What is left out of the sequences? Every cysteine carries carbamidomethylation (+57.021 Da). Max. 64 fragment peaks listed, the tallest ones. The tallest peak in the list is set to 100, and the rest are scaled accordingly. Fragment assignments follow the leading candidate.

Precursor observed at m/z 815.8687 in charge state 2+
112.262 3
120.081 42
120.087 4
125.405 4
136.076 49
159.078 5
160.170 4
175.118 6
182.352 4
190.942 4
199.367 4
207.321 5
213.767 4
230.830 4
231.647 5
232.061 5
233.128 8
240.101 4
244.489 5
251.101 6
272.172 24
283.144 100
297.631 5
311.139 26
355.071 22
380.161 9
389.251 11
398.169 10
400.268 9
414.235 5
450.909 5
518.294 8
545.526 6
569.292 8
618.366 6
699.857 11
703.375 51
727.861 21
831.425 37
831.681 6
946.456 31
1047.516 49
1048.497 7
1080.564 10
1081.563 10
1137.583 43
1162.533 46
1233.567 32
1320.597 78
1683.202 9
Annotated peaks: 175.118 [y1 +R], 389.251 [y3 +LT], 518.294 [y4 +E], 703.375 [y6 +GQ], 831.425 [y7 +Q], 946.456 [y8 +D], 1047.516 [y9 +T], 1162.533 [y10 +D], 1233.567 [y11 +A], 1320.597 [y12 +S], 311.139 [b2 +FY], 398.169 [b3 +S], 380.161 [b3-H2O], 283.144 [a2], 159.078 [int(SA)], 251.101 [int(YS)], 120.081 [imm(F)], 136.076 [imm(Y)]
Candidate: FYSADTDQGQELTR, 99%
Modified residues: none
Elemental formula: C69H103N19O27
Theoretical neutral mass: 1629.7271 Da
Error: -2.6 ppm
Intensity explained: 69%
Cleavages seen: 10 of 13
Species: Homo sapiens
Neutral mass: 1629.723 Da

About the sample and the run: Sample organism: Homo sapiens. Fragmentation used: HCD.